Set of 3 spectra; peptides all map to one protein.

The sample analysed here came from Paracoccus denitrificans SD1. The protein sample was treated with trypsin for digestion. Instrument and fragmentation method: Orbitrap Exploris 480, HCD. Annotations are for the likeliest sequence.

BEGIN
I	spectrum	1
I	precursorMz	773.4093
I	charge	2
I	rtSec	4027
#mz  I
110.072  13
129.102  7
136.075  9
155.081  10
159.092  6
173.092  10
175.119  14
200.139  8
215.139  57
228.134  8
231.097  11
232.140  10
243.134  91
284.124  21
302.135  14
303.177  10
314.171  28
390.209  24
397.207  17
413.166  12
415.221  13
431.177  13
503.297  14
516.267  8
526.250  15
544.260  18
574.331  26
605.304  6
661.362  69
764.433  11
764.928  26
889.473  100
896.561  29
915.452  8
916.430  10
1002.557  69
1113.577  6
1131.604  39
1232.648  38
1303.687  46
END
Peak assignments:
155.081	internal AT-18
173.092	internal AT
175.119	y1
215.139	a2
231.097	internal TE
232.140	y2
243.134	b2
284.124	internal EAT-18
302.135	internal EAT
303.177	y3
314.171	b3
390.209	y4
397.207	b4-18
415.221	b4
431.177	internal EATE
503.297	y5
516.267	a5
526.250	b5-18
544.260	b5
574.331	y6
661.362	y7
889.473	y9
1002.557	y10
1131.604	y11
1232.648	y12
1303.687	y13
Match: IEATEIDISALSAGR
Confidence in the match: firm, 99%
Runners-up: none

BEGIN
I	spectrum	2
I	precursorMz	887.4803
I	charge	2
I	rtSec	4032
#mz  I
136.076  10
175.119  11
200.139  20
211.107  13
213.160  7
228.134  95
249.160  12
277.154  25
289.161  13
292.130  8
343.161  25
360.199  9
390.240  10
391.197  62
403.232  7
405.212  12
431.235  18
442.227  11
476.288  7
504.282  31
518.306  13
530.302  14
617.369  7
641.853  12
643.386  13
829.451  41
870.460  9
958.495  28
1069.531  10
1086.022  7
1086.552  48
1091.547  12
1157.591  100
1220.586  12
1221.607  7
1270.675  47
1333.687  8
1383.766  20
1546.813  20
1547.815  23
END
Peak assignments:
136.076	immonium Y
175.119	y1
200.139	a2
211.107	b2-17
213.160	internal IV
228.134	b2
249.160	internal YL-28
277.154	internal YL
289.161	y3
292.130	internal QY
360.199	y4
390.240	internal YLI
391.197	b3
405.212	internal QYL
431.235	y5
442.227	internal IAQE
476.288	a4
504.282	b4
530.302	y6
617.369	b5
643.386	y7
829.451	y9
958.495	y10
1069.531	y11-17
1086.552	y11
1157.591	y12
1270.675	y13
1383.766	y14
1546.813	y15
1547.815	y15 M+1
Match: VQYLIAQEGEIVAAGGR
Confidence in the match: firm, 99%
Runners-up: none

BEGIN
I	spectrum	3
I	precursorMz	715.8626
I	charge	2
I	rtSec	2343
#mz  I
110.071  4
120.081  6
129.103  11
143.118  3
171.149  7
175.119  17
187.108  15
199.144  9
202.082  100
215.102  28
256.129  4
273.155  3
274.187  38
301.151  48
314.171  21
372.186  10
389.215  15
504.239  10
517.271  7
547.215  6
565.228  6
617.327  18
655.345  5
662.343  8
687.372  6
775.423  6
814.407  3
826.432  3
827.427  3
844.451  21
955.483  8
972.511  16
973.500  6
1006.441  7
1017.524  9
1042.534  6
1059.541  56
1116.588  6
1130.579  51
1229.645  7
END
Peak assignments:
175.119	y1
187.108	internal DV-28
202.082	b2
215.102	internal DV
273.155	a3
274.187	y2
301.151	b3
372.186	b4
389.215	y3
504.239	y4
617.327	y5
814.407	b8
826.432	y7-18
827.427	y7-17
844.451	y7
955.483	y8-17
972.511	y8
1059.541	y9
1130.579	y10
1229.645	y11
Match: SNVASQQVLDDVR
Confidence in the match: firm, 99%
Runners-up: none

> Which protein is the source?
Secretion protein HlyD family protein (Pden_4685, A1BB52).

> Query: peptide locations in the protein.
IEATEIDISALSAGR (118-132), SNVASQQVLDDVR (220-232), VQYLIAQEGEIVAAGGR (297-313).

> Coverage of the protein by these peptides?
They account for 45 of the protein's 429 residues (10%).